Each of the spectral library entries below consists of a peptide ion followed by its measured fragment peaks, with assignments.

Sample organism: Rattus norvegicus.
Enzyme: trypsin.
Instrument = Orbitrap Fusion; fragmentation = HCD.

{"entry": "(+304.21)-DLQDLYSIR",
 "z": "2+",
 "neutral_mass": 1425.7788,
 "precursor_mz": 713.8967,
 "mz": [120.081, 136.076, 156.113, 157.108, 158.092, 169.097, 173.128, 175.119, 183.149, 186.087, 201.123, 211.144, 227.066, 229.118, 230.170, 233.180, 242.150, 244.092, 249.159, 251.102, 254.150, 262.151, 271.176, 272.164, 277.154, 286.161, 288.203, 299.171, 301.114, 305.214, 322.240, 323.225, 326.171, 328.706, 340.150, 342.703, 346.176, 348.256, 357.176, 358.208, 364.186, 368.228, 369.177, 375.234, 388.288, 388.709, 399.246, 406.262, 418.298, 420.241, 427.756, 434.257, 451.319, 452.282, 487.299, 491.786, 521.272, 522.357, 533.325, 538.298, 543.320, 550.352, 564.403, 571.315, 586.365, 590.818, 633.367, 634.353, 635.440, 651.382, 656.405, 661.387, 684.400, 687.415, 749.383, 758.452, 766.409, 776.410, 797.483, 803.530, 871.534, 889.495, 894.468, 989.539, 1007.551, 1029.604, 1052.557, 1121.579, 1122.580, 1197.623, 1248.625, 1249.627, 1251.634, 1253.640, 1254.642, 1265.650, 1266.649, 1269.659, 1271.666, 1272.667],
 "int": [39, 179, 35, 25, 108, 23, 118, 447, 78, 31, 97, 99, 30, 35, 94, 40, 43, 53, 33, 31, 28, 42, 82, 36, 37, 138, 86, 23, 22, 79, 29, 34, 31, 21, 37, 69, 61, 36, 131, 74, 50, 46, 32, 75, 25, 22, 32, 20, 25, 299, 20, 178, 103, 21, 37, 24, 55, 66, 104, 71, 64, 36, 20, 371, 22, 23, 37, 34, 26, 999, 37, 57, 93, 51, 33, 80, 65, 500, 39, 101, 35, 125, 40, 24, 564, 42, 36, 42, 42, 23, 59, 63, 31, 50, 78, 119, 216, 118, 226, 256],
 "ion": ["", "Y immonium", "", "y1-H2O", "y1-NH3", "", "int(SI-CO)", "y1", "", "", "int(SI)", "", "", "int(DL)", "", "", "int(LQ)", "int(QD)", "int(LY-CO)", "int(YS)", "", "", "y2-NH3", "", "int(LY)", "", "y2", "", "", "cleaved tag", "", "", "", "", "", "", "int(LYS-H2O)", "", "int(LQD)", "y3-NH3", "int(LYS)", "", "", "y3", "", "", "", "", "", "b1", "", "", "", "", "", "", "y4-NH3", "", "b2", "y4", "", "", "", "", "", "", "y5-H2O", "y5-NH3", "", "y5", "", "b3", "", "", "y6-NH3", "", "y6", "b4", "", "", "", "b5", "y7", "y8-H2O", "y8", "", "b6", "b7-H2O", "b7-H2O isotope", "", "", "", "", "", "", "", "", "", "", ""]}
Chance of being right: 0.99

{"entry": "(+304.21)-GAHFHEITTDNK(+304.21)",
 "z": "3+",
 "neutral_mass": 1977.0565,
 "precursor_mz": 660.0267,
 "mz": [120.081, 166.061, 173.150, 175.119, 197.129, 212.118, 212.723, 212.730, 215.139, 221.103, 222.087, 224.118, 230.170, 233.180, 239.114, 248.194, 249.098, 257.139, 267.109, 268.107, 271.672, 285.134, 285.669, 295.104, 297.201, 305.214, 322.241, 323.225, 336.200, 345.206, 348.256, 359.204, 362.182, 362.235, 379.262, 379.701, 380.193, 388.288, 396.733, 397.150, 404.183, 404.730, 405.278, 411.244, 413.234, 413.735, 414.177, 415.215, 416.213, 418.728, 427.733, 432.270, 433.273, 444.222, 450.299, 451.320, 463.229, 470.260, 478.257, 483.250, 491.753, 492.254, 501.243, 534.799, 541.334, 542.337, 548.336, 548.374, 548.797, 563.282, 564.360, 565.363, 569.328, 570.332, 587.358, 590.315, 620.332, 651.370, 672.346, 673.412, 680.390, 688.406, 689.405, 700.341, 716.396, 717.400, 781.437, 826.464, 828.386, 829.383, 854.458, 864.474, 865.458, 882.485, 942.469, 977.555, 983.500, 995.569, 1124.611, 1669.825],
 "int": [135, 24, 36, 29, 24, 26, 71, 65, 49, 48, 21, 23, 185, 48, 97, 27, 234, 186, 269, 20, 91, 219, 297, 41, 19, 203, 20, 38, 18, 22, 18, 84, 156, 175, 39, 28, 36, 172, 34, 19, 29, 56, 114, 21, 24, 469, 146, 19, 31, 24, 352, 28, 511, 31, 21, 260, 41, 23, 125, 29, 18, 442, 31, 24, 31, 398, 61, 19, 64, 32, 30, 378, 57, 999, 26, 33, 28, 31, 28, 18, 130, 19, 450, 37, 44, 717, 173, 25, 18, 47, 48, 33, 27, 204, 26, 18, 30, 85, 28, 28],
 "ion": ["F immonium", "", "", "", "int(IT-H2O)", "", "", "", "int(IT)", "", "", "", "", "", "int(HE-CO)", "", "int(HE-H2O)", "int(HF-CO)", "int(HE)", "", "", "int(HF)", "b3++", "", "", "cleaved tag", "", "", "", "", "", "b4++", "int(HEI-H2O)", "b1", "", "", "int(HEI)", "", "", "", "", "", "a2", "", "", "", "int(FHE)", "", "", "b5-H2O++", "b5++", "", "b2", "", "", "y1", "", "", "", "b6-H2O++", "", "b6++", "", "", "", "a3", "y2-NH3", "", "b7++", "", "", "y2", "", "b3", "", "b8-H2O++", "", "", "", "", "y3", "", "a4", "", "", "b4", "y4", "a5", "", "", "b5", "y5-H2O", "y5-NH3", "y5", "", "y6-H2O", "b6", "y6", "y7", ""]}
Chance of being right: 0.99

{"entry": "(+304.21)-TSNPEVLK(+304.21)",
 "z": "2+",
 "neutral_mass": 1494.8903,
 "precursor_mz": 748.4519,
 "mz": [158.092, 173.150, 175.119, 176.160, 179.170, 195.077, 199.108, 212.500, 226.119, 227.103, 230.170, 232.177, 233.180, 248.194, 251.204, 305.214, 322.241, 323.225, 326.171, 341.145, 348.257, 362.236, 362.272, 378.267, 388.182, 388.251, 388.288, 390.303, 404.283, 405.209, 406.262, 414.278, 418.298, 420.241, 439.256, 442.273, 451.320, 465.299, 475.283, 493.294, 505.329, 519.372, 527.246, 533.325, 557.819, 564.404, 579.342, 589.326, 590.309, 607.337, 608.316, 629.288, 631.305, 660.405, 663.472, 684.330, 689.427, 702.342, 704.389, 716.865, 728.431, 731.389, 733.444, 734.448, 735.448, 739.371, 792.514, 802.427, 805.437, 833.433, 853.546, 889.568, 900.405, 904.505, 932.501, 1003.610, 1015.430, 1045.585, 1064.592, 1090.639, 1191.685, 1240.754, 1241.751, 1259.579, 1260.583, 1266.733, 1272.584, 1274.596, 1275.599, 1276.598, 1277.605, 1318.741, 1321.750, 1323.747, 1334.756, 1335.759, 1338.769, 1339.776, 1340.778, 1341.782],
 "int": [59, 51, 280, 41, 39, 32, 63, 382, 59, 170, 508, 65, 103, 96, 47, 370, 38, 103, 162, 59, 160, 114, 33, 96, 34, 53, 139, 97, 29, 149, 424, 53, 174, 52, 41, 63, 999, 54, 99, 233, 60, 53, 38, 94, 29, 600, 174, 89, 38, 871, 32, 68, 74, 47, 280, 56, 32, 683, 71, 200, 30, 129, 50, 53, 55, 66, 54, 77, 93, 517, 32, 584, 148, 155, 401, 92, 54, 204, 29, 42, 36, 30, 50, 29, 29, 38, 71, 32, 33, 63, 117, 32, 30, 35, 61, 140, 126, 144, 200, 209],
 "ion": ["", "", "", "", "", "", "int(PE-CO)", "", "", "int(PE)", "", "", "", "", "", "cleaved tag", "", "", "int(PEV)", "int(NPE)", "", "", "", "a1", "", "y4-NH3++", "", "", "", "", "b1", "", "", "", "int(PEVL)", "", "y1", "a2", "b2-H2O", "b2", "", "", "", "", "", "y2", "a3", "b3-H2O", "b3-NH3", "b3", "", "", "", "", "y3", "", "", "", "b4", "", "", "", "", "", "", "", "y4", "", "a5", "b5", "", "y5", "", "a6", "b6", "y6", "", "b7", "", "y7", "", "", "", "", "", "", "", "", "", "", "", "", "", "", "", "", "", "", "", ""]}
Chance of being right: 0.99

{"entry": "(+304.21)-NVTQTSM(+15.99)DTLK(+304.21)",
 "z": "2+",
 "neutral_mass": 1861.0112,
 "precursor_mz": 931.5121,
 "mz": [123.268, 142.358, 144.307, 148.568, 154.008, 169.483, 175.119, 179.170, 187.298, 196.335, 228.851, 230.170, 233.181, 248.194, 261.903, 288.204, 301.569, 304.137, 305.214, 322.187, 323.225, 334.840, 388.287, 391.263, 404.281, 419.257, 434.204, 441.322, 451.320, 490.330, 518.326, 564.404, 601.364, 603.693, 608.894, 619.373, 665.451, 722.426, 747.433, 766.371, 780.479, 815.424, 828.410, 837.498, 848.479, 935.512, 950.547, 1024.374, 1051.597, 1133.574, 1300.692, 1329.692, 1374.925, 1426.309, 1545.742, 1575.173, 1636.882, 1642.896, 1765.688, 1774.058, 1910.657],
 "int": [76, 78, 64, 74, 74, 66, 86, 75, 70, 65, 69, 348, 189, 67, 73, 72, 272, 79, 399, 139, 84, 79, 155, 254, 79, 905, 87, 88, 999, 257, 388, 290, 79, 71, 75, 326, 402, 249, 345, 118, 149, 247, 80, 109, 131, 119, 98, 92, 84, 239, 112, 100, 79, 87, 82, 94, 108, 195, 90, 91, 93],
 "ion": ["", "", "", "", "", "", "", "", "", "", "", "", "", "", "", "", "", "", "cleaved tag", "", "", "", "", "a1", "", "b1", "", "", "y1", "a2", "b2", "y2", "b3-H2O", "", "", "b3", "y3", "", "b4", "", "y4", "", "", "", "b5", "b6", "y6-CH4SO", "", "y7-CH4SO", "b8-CH4SO", "", "", "", "", "", "", "", "", "", "", ""]}
Chance of being right: 0.99